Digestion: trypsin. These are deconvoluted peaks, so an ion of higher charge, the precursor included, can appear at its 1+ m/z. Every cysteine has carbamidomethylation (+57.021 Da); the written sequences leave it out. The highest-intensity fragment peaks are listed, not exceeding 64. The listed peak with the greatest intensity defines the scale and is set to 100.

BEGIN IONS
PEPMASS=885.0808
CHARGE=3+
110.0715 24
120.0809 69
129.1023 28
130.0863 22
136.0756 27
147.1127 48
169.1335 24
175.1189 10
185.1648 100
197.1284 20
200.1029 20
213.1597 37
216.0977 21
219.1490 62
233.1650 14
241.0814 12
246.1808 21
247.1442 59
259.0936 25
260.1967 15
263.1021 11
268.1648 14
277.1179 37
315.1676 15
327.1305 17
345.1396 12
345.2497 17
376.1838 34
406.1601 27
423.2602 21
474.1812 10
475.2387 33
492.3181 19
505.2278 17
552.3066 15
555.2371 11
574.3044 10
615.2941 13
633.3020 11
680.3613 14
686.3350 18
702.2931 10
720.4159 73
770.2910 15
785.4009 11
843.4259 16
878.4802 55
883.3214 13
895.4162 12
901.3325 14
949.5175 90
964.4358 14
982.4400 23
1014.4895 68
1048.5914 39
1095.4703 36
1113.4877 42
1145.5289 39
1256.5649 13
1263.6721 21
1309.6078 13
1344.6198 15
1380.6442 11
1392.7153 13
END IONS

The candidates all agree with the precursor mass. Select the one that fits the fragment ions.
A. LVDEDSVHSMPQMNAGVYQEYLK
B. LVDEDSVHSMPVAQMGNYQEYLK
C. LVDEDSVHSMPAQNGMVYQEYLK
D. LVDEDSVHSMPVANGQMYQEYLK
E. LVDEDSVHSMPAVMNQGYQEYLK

Result: B, LVDEDSVHSMPVAQMGNYQEYLK.

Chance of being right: 0.99
Peak identities:
  185.1648 a2
  1014.4895 y8
  147.1127 y1
  1113.4877 b10
  1145.5289 y9
  213.1597 b2
  1095.4703 b10-H2O
  129.1023 y1-H2O
  136.0756 imm(Y)
  110.0715 imm(H)
  982.4400 b9
  130.0863 y1-NH3
  423.2602 y3
  843.4259 y6
  1344.6198 y11
  552.3066 y4
  260.1967 y2
  268.1648 int. PVA
  964.4358 b9-H2O
  680.3613 y5
  1309.6078 b12
  1256.5649 y10-NH3
  895.4162 b8
  1380.6442 b13